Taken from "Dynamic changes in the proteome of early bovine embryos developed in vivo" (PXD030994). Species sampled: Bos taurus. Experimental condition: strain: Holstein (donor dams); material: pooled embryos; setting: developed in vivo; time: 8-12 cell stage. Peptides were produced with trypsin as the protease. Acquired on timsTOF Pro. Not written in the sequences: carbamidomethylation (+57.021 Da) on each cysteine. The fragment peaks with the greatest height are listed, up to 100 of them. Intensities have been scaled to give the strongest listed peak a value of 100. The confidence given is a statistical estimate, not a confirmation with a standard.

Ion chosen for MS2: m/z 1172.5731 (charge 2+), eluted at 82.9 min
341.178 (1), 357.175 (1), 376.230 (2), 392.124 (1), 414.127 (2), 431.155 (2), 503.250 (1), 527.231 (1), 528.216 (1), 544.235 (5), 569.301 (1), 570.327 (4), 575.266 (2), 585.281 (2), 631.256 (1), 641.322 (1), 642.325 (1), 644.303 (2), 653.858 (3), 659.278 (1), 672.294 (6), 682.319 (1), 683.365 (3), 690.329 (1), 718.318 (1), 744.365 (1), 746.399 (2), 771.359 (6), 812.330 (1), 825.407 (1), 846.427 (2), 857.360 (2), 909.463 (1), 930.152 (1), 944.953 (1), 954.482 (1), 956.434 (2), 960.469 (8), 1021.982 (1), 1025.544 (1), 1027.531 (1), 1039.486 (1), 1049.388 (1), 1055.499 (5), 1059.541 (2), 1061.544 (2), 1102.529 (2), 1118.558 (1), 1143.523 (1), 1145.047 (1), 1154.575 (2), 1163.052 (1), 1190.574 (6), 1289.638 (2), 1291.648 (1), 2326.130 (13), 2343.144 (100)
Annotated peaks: internal DLQ 357.175; b3 431.155; b4 544.235; b5 672.294; y6 683.365; b6 771.359; y7 846.427; b8 956.434; y8 960.469; b9 1055.499; y9 1059.541; b10 1154.575; y10 1190.574; y11 1289.638
Possible peptides:
1. WEDLQVGQVVMVNYNPDLPK (0.99)
Mods: none | Formula: C106H162N26O32S | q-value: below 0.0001 | Neutral mass: 2343.132 Da